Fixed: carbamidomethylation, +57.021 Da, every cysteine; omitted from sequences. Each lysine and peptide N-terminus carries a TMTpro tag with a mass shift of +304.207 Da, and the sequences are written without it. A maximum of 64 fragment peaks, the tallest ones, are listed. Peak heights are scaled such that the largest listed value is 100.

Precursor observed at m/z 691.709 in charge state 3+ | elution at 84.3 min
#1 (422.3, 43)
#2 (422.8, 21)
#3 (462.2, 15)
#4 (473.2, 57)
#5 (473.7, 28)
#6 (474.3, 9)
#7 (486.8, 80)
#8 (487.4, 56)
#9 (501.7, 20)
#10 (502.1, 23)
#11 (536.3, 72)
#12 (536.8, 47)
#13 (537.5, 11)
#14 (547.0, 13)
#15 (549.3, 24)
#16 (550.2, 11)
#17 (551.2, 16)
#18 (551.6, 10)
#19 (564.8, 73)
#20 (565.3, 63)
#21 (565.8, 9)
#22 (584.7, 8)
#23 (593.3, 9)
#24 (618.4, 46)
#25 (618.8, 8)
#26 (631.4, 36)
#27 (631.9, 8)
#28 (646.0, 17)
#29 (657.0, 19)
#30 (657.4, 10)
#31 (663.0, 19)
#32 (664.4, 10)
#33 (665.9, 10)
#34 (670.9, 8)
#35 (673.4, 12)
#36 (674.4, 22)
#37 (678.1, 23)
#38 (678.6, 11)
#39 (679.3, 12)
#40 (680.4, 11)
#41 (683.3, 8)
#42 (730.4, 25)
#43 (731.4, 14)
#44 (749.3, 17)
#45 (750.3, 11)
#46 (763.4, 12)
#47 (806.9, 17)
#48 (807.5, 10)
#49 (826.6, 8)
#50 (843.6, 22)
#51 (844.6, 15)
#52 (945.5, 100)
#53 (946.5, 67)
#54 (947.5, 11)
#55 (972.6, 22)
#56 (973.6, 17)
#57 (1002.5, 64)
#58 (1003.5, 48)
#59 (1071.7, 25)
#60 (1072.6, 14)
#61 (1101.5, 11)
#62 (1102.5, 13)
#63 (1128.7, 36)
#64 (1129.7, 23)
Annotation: y4 (462.2), y5 (549.3), y6 (678.1), y7 (749.3), y9 (945.5), y9^2 (473.2), y10 (1002.5), y10^2 (501.7), y11 (1101.5), y11^2 (551.2), b4 (673.4), b5 (730.4), b6 (843.6), b7 (972.6), b8 (1071.7), b9 (1128.7), b9^2 (564.8), b11^2 (663.0), y5+i (550.2), b5+i (731.4), b6+i (844.6), y9+i (946.5), b7+i (973.6), y10+i (1003.5), b8+i (1072.6), b9+i (1129.7)
Best hit: LLAAGIEVGPVAESGDDR 99%
Mods: only the fixed ones; Matched intensity: 49%; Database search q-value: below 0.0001; Source protein: DNA primase/polymerase bifunctional N-terminal domain-containing protein (KY5_2278c, A0A291Q703); Protein's organism: Streptomyces formicae; Residues the ladder does not order: L1-A4, P10-V11, G15-R18

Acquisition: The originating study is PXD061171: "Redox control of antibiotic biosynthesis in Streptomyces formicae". The biological material was derived from Streptomyces formicae. Recorded for this sample: material: whole-cell biomass; medium: SFM agar; time: 5 days growth. Protease used: trypsin. Spectra were acquired by CID fragmentation; the instrument was Orbitrap Eclipse. The fragment scans are low resolution (about ±0.5 m/z).